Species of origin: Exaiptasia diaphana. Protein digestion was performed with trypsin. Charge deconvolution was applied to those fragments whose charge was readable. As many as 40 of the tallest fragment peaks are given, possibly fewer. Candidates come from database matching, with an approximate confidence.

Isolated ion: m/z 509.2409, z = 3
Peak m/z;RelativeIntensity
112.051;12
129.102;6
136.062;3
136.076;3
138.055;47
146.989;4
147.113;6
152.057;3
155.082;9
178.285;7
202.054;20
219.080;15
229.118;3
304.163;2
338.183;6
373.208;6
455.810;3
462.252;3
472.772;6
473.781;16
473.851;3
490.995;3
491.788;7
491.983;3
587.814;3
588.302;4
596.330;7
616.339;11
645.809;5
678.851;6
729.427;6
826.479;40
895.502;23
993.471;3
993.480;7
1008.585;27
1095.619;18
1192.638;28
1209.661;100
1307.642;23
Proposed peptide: AM[Oxidation]NSLS[Phospho]PLSRPEK
Probability: 99%
Formula: C60H105N18O24PS; Precursor error: +0.1 ppm; Matched intensity: 61%; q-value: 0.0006; Source protein: Groucho/TLE N-terminal Q-rich domain-containing protein (A0A913Y7V6); Taxon: Exaiptasia diaphana; Stretches of unproven order: A1-M2, N3-L5, S9-R10, P11-E12
Labelled peaks:
  1209.661 y11-H3PO4
  826.479 y7
  1008.585 y9-H3PO4
  895.502 y8-H3PO4
  1307.642 y11
  1095.619 y10-H3PO4
  219.080 b2
  616.339 y5
  155.082 b2-CH4SO
  993.480 y8
  373.208 y3
  729.427 y6
  147.113 y1
  129.102 y1-H2O
  678.851 y12-H3PO4(2+)
  645.809 y11-NH3(2+)